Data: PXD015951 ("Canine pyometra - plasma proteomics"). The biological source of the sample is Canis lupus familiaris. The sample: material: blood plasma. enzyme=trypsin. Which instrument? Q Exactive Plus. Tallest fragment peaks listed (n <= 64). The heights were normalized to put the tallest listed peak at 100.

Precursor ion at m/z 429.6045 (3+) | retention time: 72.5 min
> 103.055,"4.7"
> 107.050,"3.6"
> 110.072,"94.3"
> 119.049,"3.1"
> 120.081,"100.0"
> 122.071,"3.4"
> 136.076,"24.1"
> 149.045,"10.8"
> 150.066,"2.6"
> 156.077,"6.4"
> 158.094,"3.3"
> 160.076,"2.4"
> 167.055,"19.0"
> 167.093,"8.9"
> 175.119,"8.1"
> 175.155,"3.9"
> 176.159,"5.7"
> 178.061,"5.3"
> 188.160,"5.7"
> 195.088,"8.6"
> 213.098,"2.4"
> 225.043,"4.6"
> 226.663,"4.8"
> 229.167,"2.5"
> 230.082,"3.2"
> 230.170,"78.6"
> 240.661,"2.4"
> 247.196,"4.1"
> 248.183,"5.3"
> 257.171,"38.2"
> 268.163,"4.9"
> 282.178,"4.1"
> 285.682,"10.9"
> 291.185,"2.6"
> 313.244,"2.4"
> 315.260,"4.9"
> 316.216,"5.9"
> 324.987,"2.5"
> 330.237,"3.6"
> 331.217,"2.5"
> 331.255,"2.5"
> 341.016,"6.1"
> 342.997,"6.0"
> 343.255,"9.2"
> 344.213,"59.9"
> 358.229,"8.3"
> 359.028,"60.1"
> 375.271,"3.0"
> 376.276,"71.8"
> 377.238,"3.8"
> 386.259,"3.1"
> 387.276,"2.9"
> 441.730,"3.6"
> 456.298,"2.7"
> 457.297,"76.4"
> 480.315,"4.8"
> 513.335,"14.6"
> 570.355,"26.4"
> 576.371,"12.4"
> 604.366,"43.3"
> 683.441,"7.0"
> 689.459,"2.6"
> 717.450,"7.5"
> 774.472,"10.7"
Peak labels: 376.276 y(1) +K[TMT6plex], 513.335 y(2) +H, 257.171 y(2)^2, 570.355 y(3) +G, 285.682 y(3)^2, 683.441 y(4) +L, 344.213 b(1) +[TMT6plex]-N, 457.297 b(2) +L, 604.366 b(3) +F, 717.450 b(4) +L, 774.472 b(5) +G, 316.216 a(1), 576.371 a(3), 689.459 a(4), 167.093 internal GH-CO, 195.088 internal GH, 110.072 imm(H), 120.081 imm(F), 230.170 whole tag
Leading candidate: [TMT6plex]-NLFLGHK[TMT6plex], confident, 99%
Chemical formula: C55[13C]8H101N13[15N]2O13; Error: +0.3 ppm; Precursor neutral mass: 1285.792 Da; Order not fixed by the main ion series: none